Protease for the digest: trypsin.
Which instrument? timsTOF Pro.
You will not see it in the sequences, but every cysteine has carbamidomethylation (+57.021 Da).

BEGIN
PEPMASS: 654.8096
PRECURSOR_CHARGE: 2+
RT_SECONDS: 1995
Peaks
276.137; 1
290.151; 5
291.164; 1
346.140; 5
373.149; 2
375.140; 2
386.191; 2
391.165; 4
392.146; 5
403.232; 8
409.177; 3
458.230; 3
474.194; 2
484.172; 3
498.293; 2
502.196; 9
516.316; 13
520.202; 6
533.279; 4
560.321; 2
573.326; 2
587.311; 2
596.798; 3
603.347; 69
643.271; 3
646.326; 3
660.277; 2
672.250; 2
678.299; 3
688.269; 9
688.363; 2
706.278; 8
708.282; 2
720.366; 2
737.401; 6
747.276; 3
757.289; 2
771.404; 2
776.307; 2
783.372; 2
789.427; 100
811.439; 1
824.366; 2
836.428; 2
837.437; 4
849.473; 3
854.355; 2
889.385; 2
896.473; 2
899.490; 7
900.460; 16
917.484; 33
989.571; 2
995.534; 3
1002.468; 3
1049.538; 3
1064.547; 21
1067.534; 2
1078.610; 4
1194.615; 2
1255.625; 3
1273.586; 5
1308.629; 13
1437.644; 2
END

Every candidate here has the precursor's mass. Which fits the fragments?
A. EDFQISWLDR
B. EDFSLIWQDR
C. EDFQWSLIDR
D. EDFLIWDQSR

The answer is C, EDFQWSLIDR. b and y ion matches: 7 for A, 4 for B, 10 for C and 3 for D.

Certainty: secure, 99%
Peak identities:
- 276.137: int FQ
- 290.151: y2
- 391.165: int DFQ
- 392.146: b3
- 403.232: y3
- 502.196: b4-H2O
- 516.316: y4
- 520.202: b4
- 603.347: y5
- 688.269: b5-H2O
- 706.278: b5
- 771.404: y6-H2O
- 789.427: y6
- 889.385: b7-NH3
- 899.490: y7-H2O
- 900.460: y7-NH3
- 917.484: y7
- 1002.468: b8-NH3
- 1064.547: y8
- 1308.629: prec